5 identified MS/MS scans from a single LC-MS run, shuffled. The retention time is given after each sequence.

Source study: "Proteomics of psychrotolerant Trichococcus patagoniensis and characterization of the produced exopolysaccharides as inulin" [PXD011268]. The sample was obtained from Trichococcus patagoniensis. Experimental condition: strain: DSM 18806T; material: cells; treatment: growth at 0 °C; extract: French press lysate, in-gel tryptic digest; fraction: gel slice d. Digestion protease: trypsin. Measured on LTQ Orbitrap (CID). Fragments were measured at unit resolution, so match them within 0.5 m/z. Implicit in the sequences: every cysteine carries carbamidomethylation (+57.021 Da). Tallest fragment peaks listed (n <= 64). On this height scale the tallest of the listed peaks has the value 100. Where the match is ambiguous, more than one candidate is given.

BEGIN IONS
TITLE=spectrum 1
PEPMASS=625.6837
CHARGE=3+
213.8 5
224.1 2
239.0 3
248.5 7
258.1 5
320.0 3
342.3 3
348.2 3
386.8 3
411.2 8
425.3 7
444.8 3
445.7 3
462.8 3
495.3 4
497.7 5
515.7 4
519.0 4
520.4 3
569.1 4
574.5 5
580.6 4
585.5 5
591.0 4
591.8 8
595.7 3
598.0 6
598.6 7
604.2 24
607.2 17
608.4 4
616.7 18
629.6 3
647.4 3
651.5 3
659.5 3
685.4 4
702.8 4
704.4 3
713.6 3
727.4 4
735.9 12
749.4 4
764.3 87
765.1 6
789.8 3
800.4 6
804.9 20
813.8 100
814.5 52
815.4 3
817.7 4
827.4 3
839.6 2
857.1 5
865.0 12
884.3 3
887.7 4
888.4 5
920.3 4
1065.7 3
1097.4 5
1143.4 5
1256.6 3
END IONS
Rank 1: TM[Oxidation]VGTLLLAAAGLKNEEK (99%)
Fragment annotation: 813.8 y_16++, 764.3 y_15++, 804.9 y_16-H2O++, 865.0 b_17++, 735.9 b_15++ or y_14++, 888.4 y_8, 685.4 y_13++, 887.7 y_17++, 348.2 b_3, 647.4 y_5, 1256.6 y_12
Eluted at 41.7 min

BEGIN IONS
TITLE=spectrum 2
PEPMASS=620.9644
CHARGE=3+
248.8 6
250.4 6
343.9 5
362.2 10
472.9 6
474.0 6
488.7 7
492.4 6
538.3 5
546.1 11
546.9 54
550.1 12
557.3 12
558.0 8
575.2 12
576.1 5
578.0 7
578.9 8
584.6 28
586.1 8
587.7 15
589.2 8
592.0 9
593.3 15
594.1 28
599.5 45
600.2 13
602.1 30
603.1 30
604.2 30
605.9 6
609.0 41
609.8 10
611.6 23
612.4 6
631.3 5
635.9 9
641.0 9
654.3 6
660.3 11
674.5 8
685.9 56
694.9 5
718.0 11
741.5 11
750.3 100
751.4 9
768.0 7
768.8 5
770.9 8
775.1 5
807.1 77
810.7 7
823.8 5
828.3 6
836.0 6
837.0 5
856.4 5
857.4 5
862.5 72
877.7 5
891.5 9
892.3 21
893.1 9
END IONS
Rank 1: M[Oxidation]TIEYDGGRYLGWQR (99%)
Fragment annotation: 750.3 y_12++, 807.1 y_13++, 685.9 y_11++, 546.9 y_9++, 604.2 y_10++, 602.1 b_10++, 546.1 y_4, 362.2 b_3, 654.3 b_5
Eluted at 30.5 min

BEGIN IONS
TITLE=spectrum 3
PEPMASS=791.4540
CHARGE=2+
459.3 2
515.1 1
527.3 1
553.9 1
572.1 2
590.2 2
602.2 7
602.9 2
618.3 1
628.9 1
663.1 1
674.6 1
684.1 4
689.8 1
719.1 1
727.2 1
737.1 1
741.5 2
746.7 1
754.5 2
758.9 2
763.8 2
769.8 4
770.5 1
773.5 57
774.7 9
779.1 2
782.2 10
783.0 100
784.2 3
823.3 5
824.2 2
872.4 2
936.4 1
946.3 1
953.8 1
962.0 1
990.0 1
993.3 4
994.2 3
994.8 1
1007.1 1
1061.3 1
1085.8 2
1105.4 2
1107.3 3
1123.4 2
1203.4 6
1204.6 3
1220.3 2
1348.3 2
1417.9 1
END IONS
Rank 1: QSYPLGLGHAVLQAK (90%)
Fragment annotation: 782.2 parent-H2O++, 602.2 y_12++, 1203.4 y_12, 823.3 y_8, 993.3 y_10, 994.2 y_10 13C, 1204.6 y_12 13C, 824.2 y_8 13C, 1123.4 b_11
Eluted at 30.6 min

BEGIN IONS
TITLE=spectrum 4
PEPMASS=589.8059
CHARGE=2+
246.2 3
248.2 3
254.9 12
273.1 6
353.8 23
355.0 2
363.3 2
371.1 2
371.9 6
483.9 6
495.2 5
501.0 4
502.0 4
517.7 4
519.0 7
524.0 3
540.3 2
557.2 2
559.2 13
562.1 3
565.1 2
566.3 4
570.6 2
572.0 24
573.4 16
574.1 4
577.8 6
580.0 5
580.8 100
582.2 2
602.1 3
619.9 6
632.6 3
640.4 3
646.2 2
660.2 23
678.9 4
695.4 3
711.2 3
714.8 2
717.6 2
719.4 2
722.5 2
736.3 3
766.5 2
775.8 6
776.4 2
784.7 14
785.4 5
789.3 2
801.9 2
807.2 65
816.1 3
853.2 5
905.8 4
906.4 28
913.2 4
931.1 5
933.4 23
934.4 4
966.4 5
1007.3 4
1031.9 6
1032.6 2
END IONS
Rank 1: NGTVFTPVDTK (99%)
Fragment annotation: 580.8 parent-H2O++, 807.2 y_7, 906.4 y_8, 353.8 b_4-H2O, 660.2 y_6, 559.2 y_5, 254.9 b_3-H2O, 519.0 b_5, 371.9 b_4, 619.9 b_6, 502.0 b_5-NH3, 913.2 b_9-H2O, 1007.3 y_9, 501.0 b_5-H2O, 602.1 b_6-H2O, 816.1 b_8
Eluted at 22.2 min

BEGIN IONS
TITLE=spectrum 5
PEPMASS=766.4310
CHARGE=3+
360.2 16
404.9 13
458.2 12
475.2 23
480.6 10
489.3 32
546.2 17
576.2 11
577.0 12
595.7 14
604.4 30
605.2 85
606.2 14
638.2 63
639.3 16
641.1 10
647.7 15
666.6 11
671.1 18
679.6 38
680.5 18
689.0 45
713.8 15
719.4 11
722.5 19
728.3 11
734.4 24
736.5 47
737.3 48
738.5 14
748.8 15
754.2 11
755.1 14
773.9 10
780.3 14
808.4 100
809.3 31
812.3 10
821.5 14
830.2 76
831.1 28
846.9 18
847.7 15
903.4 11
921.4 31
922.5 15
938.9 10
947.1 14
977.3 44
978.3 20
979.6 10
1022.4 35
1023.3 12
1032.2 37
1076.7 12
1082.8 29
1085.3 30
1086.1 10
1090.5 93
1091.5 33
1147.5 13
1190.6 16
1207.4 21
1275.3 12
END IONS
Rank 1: RSTIFPQFIGQTIAVYDGRK (90%)
Fragment annotation: 808.4 y_7, 1090.5 b_9, 605.2 b_5, 830.2 b_15++ or b_7, 638.2 y_5, 737.3 y_6, 736.5 b_13-H2O++, 689.0 b_12++, 977.3 b_8 or y_17++, 1022.4 y_9, 1091.5 b_9 13C, 489.3 b_8++, 809.3 y_7 13C, 921.4 y_8, 604.4 y_11++, 734.4 y_13++, 475.2 y_4, 1207.4 y_11, 846.9 y_15++, 639.3 y_5 13C, 360.2 y_3, 922.5 y_8 13C, 821.5 b_15-H2O++, 606.2 b_5 13C, 1147.5 b_10, 1023.3 y_9 13C, 458.2 b_4, 576.2 y_10++, 812.3 b_7-H2O
Eluted at 43.4 min